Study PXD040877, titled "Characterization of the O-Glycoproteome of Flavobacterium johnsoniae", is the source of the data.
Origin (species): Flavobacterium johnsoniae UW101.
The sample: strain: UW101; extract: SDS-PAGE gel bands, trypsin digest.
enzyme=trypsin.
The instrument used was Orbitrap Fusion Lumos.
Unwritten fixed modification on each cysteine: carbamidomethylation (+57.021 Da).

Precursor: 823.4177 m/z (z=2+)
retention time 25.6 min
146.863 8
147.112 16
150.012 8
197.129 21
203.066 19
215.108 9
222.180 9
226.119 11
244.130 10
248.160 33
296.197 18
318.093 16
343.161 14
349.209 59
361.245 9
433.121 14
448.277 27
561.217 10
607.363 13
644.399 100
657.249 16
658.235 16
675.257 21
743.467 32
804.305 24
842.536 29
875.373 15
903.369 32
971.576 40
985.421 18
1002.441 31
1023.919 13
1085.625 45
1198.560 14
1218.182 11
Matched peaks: 147.112 -> y(1) +K, 248.160 -> y(2) +T, 349.209 -> y(3) +T, 448.277 -> y(4) +V, 644.399 -> y(6) +PV, 743.467 -> y(7) +V, 842.536 -> y(8) +V, 971.576 -> y(9) +E, 1085.625 -> y(10) +N, 607.363 -> y(11) 2+ +K, 203.066 -> b(2) +SD, 318.093 -> b(3) +D, 433.121 -> b(4) +D, 561.217 -> b(5) +K, 675.257 -> b(6) +N, 804.305 -> b(7) +E, 903.369 -> b(8) +V, 1002.441 -> b(9) +V, 1198.560 -> b(11) +PV, 657.249 -> b(6)-H2O, 658.235 -> b(6)-NH3, 985.421 -> b(9)-NH3, 875.373 -> a(8), 197.129 -> int(VP), 244.130 -> int(DK), 296.197 -> int(VVP), 343.161 -> int(NEV)
Candidate: SDDDKNEVVPVVTTK
Estimated probability: 0.99
Runners-up: none close
Calculated mass: 1644.8206 Da
Protein's organism: Flavobacterium johnsoniae
Neutral mass: 1644.821 Da
Residues the ladder does not order: S1-D2, P10-V11